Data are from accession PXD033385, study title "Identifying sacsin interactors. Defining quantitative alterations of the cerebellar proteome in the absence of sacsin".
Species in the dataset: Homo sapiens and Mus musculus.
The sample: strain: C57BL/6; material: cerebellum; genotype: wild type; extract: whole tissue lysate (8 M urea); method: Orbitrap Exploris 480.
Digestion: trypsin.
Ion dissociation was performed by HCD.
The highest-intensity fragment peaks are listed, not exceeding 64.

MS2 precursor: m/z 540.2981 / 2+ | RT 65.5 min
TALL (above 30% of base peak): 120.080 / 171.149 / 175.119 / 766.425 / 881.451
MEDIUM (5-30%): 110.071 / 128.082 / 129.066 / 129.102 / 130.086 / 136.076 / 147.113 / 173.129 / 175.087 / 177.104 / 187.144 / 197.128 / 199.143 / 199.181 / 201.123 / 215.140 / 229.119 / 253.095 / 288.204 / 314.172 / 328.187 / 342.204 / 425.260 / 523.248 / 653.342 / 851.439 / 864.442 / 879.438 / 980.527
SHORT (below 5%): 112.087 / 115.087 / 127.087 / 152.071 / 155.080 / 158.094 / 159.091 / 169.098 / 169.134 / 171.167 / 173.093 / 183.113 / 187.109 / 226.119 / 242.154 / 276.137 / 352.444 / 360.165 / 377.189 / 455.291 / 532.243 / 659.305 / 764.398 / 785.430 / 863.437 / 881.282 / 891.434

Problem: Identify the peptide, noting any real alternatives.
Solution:
#1 VVDLLYW(ox)R, 0.90

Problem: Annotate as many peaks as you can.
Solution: 175.119 = y1; 377.189 = y2; 653.342 = y4; 766.425 = y5; 881.451 = y6; 980.527 = y7; 199.143 = b2; 314.172 = b3; 158.094 = y1-NH3; 360.165 = y2-NH3; 863.437 = y6-H2O; 171.149 = a2; 201.123 = internal-DL-CO; 229.119 = internal-DL; 328.187 = internal-VDL; 342.204 = internal-DLL; 112.087 = imm(R-NH3); 136.076 = imm(Y); 159.091 = imm(W)

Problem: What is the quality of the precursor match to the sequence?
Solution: We calculate m/z 540.2978, so the error is +0.5 ppm.

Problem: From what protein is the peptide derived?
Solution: Reticulon-4 (RTN4, Q9NQC3, Homo sapiens), residues 1005 to 1012 (shared; other genes: 1).

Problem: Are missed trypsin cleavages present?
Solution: None.